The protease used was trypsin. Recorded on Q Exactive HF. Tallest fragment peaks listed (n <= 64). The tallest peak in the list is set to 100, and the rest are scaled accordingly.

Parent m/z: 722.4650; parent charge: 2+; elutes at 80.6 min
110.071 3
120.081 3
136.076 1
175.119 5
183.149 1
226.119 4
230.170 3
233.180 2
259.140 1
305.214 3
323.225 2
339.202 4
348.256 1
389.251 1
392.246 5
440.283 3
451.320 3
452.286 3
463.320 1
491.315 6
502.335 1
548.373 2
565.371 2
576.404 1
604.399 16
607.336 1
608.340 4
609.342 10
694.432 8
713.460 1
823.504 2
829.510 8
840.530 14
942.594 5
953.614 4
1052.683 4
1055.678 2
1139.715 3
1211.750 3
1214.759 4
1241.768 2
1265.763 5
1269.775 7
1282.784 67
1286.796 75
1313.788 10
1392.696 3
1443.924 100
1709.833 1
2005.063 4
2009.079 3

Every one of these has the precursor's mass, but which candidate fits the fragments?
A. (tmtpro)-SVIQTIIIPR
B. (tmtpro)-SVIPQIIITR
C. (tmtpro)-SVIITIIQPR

B; (tmtpro)-SVIPQIIITR.

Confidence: 99%
Fragment ions: 175.119 = y1, 389.251 = y3, 502.335 = y4, 840.530 = y7, 953.614 = y8, 1052.683 = y9, 392.246 = b1, 491.315 = b2, 604.399 = b3, 829.510 = b5, 942.594 = b6, 1055.678 = b7, 259.140 = y2-NH3, 823.504 = y7-NH3, 463.320 = a2, 576.404 = a3, 713.460 = precursor-H2O^2+, 1443.924 = precursor, 305.214 = tag ion